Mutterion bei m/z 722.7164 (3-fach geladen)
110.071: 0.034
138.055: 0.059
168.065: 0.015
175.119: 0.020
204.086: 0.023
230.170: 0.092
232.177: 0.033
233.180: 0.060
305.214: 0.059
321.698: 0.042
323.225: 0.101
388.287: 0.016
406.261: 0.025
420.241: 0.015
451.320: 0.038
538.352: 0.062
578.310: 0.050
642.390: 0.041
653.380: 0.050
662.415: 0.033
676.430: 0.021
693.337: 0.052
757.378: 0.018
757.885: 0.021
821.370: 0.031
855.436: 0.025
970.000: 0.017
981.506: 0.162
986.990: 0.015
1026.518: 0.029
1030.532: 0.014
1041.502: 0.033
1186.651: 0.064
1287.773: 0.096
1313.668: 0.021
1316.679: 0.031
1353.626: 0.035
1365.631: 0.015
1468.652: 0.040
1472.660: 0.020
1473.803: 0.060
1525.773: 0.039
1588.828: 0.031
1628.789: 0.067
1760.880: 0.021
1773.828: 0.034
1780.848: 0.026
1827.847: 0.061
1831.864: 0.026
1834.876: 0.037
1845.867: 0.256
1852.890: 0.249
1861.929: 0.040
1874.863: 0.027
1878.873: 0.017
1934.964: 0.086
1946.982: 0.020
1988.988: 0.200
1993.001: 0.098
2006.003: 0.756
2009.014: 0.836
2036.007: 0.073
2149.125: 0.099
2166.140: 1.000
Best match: (+304.21)-TGDDK(+304.21)GESN(+0.98)DSK(+304.21)
Reliability: 90%
Molecular formula: C71[13C]21H151N17[15N]6O35; Calculated monoisotopic mass: 2165.1270 Da; Precursor error: +0.2 ppm; Intensity explained: 28%; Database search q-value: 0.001; From protein: Tyrosine-protein phosphatase non-receptor type 11 (Ptpn11, P41499); Taxon: Rattus norvegicus
Interpreted peaks:
mz,ion
451.320,y1
538.352,y2
653.380,y3
855.436,y5
1041.502,y7
1473.803,y8
1588.828,y9
1760.880,y11
406.261,b1
578.310,b3
693.337,b4
757.378,b9^2
1628.789,b10
2166.140,precursor
305.214,tag ion
757.885,b9^2 13C

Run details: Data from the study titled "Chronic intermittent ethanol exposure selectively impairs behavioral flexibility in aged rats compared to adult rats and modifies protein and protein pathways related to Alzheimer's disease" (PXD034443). The sample material stems from Rattus norvegicus. The sample: material: hippocampus; time: aged (70 weeks old at start); tmt mix: ethanol gavage and water gavage rats; fraction: 16. Proteolysis was carried out with trypsin. Tandem mass spectra were obtained on Q Exactive HF.